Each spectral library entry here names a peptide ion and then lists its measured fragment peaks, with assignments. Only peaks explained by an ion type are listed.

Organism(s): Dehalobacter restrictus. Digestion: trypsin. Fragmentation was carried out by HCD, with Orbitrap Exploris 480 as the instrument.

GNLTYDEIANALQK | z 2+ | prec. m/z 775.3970
136.08,344 imm. Y
147.11,128 y_1
155.04,161 b_2-NH3
172.07,1000 b_2
187.14,82 internal-LT-CO
215.14,155 internal-LT
228.13,103 internal-NL
257.13,81 internal-ANA
257.16,204 a_3
258.15,150 y_2-NH3
275.17,178 y_2
285.16,308 b_3
368.19,229 b_4-H2O
369.18,185 b_4-NH3
370.21,74 internal-IANA
386.20,209 b_4
388.26,210 y_3
408.14,68 internal-YDE
459.29,215 y_4
573.33,306 y_5
644.37,569 y_6
757.46,272 y_7
886.50,242 y_8
1001.53,557 y_9
1164.59,630 y_10
1265.64,364 y_11
Probability correct: 99%

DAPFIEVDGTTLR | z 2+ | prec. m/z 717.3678
175.12,343 y_1
284.12,191 b_3
547.32,435 y_5
662.35,365 y_6
761.42,416 y_7
890.46,1000 y_8
1003.54,626 y_9
1150.61,267 y_10
Probability correct: 99%

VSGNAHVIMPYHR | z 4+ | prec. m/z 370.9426
110.07,232 imm. H
117.07,63 internal-SG-CO
145.06,63 internal-SG
158.09,38 y_1-NH3
159.11,69 a_2
175.12,316 y_1
187.11,35 b_2
209.10,54 internal-AH
209.14,44 internal-HV-CO
237.13,62 internal-HV
283.64,46 b_6++
286.65,185 y_4++
295.15,70 y_2-NH3
308.17,43 internal-AHV
312.18,186 y_2
352.17,52 y_5++
380.17,53 internal-GNAH
475.24,246 y_3
526.78,35 y_8++
538.27,78 a_6
555.27,70 y_4-NH3
566.27,352 b_6
572.29,1000 y_4
703.33,170 y_5
816.42,194 y_6
915.49,89 y_7
Probability correct: 99%

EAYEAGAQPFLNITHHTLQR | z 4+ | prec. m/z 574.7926
110.07,95 imm. H
120.08,128 imm. F
129.07,194 internal-AG
136.08,853 imm. Y
173.09,168 a_2
175.12,124 y_1
183.08,148 b_2-H2O
200.10,137 internal-AQ
201.09,126 b_2
217.13,289 internal-PF-CO
228.13,87 internal-LN
245.13,240 internal-PF
265.12,83 internal-YE-CO
293.11,212 internal-YE
346.14,109 b_3-H2O
358.21,80 internal-PFL
364.15,130 b_3
396.22,82 y_6++
446.74,85 y_7++
472.26,138 internal-PFLN
492.94,141 y_12+++
517.31,222 y_4
560.30,264 y_9++
603.24,136 b_6-H2O
616.85,436 y_10++
621.25,175 b_6
654.37,369 y_5
690.38,263 y_11++
730.39,122 y_12-NH3++
738.91,1000 y_12++
791.43,274 y_6
794.42,206 y_13-NH3++
892.47,427 y_7
1005.56,104 y_8
1119.60,187 y_9
1232.68,90 y_10
Probability correct: 99%